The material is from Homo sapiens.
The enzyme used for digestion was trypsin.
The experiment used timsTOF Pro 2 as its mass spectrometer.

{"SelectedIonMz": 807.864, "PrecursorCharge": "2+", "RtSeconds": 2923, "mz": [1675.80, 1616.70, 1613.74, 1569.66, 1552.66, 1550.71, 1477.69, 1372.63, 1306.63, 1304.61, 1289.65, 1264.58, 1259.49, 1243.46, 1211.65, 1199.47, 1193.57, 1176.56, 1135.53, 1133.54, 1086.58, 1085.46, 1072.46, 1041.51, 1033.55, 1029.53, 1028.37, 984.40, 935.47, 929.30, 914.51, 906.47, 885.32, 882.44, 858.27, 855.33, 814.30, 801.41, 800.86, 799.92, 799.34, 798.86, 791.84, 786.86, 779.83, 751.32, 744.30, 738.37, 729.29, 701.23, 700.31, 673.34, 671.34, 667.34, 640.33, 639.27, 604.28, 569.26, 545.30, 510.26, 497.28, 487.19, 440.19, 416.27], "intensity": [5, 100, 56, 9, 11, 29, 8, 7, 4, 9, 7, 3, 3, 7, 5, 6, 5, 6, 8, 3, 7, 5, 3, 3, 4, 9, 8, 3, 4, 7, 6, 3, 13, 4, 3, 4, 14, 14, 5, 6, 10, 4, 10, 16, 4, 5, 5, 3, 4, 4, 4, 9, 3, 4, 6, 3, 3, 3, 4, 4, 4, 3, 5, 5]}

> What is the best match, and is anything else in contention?
M(ox)YQM(ox)DIQQELQR (99%)

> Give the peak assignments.
416.27 [y3]; 545.30 [y4]; 701.23 [b5]; 798.86 [prec-H2O(2+)]; 799.34 [prec-NH3(2+)]; 801.41 [y6]; 814.30 [b6]; 914.51 [y7]; 1029.53 [y8]; 1176.56 [y9]; 1199.47 [b9]; 1304.61 [y10]

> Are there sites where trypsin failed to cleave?
Missed sites: 0.

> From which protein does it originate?
Apolipoprotein B-100 (APOB, P04114), residues 2523 to 2534.

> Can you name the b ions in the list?
b5, b6 and b9.